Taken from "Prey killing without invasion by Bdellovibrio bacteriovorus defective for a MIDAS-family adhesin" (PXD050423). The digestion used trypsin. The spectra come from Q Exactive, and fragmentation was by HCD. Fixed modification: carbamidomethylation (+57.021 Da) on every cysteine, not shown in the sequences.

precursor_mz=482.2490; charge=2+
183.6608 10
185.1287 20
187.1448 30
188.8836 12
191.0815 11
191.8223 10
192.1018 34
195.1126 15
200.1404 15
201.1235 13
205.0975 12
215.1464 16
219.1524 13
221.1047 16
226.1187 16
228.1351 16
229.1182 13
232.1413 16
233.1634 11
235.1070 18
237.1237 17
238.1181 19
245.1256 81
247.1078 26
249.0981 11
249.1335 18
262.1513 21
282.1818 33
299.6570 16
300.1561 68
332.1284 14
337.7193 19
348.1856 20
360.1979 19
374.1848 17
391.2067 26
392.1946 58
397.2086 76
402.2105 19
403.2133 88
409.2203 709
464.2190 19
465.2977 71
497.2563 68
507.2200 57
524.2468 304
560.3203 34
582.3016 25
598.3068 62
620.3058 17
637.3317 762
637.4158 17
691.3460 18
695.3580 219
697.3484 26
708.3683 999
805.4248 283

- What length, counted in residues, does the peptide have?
  The peptide has 9 residues.

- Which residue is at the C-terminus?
  Arginine, i.e. R.

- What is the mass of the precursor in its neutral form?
  962.483 Da, calculated as (m/z − 1.00728) × 2.

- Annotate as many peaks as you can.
  y2 +SR: 262.15
y3 +F: 409.22
y4 +D: 524.25
y5 +L: 637.33
y6 +A: 708.37
y7 +P: 805.42
y7^2+: 403.21
y2-NH3: 245.13
y3-H2O: 391.21
y3-NH3: 392.19
y4-NH3: 507.22
y5-NH3: 620.31
y6-NH3: 691.35
b3-H2O: 238.12
a3: 228.14
internal AL: 185.13
internal LD-CO: 201.12
internal LD: 229.12
internal FS: 235.11
internal PAL: 282.18
internal ALD: 300.16
internal PALD: 397.21

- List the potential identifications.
  SAPALDFSR (almost certain, 99%)

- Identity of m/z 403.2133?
  What appears at m/z 403.2133 is y7^2+, namely the last 7 residues (PALDFSR), charge 2+.

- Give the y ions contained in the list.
  y2, y3, y4, y5, y6 and y7.

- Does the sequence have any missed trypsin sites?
  The peptide contains none.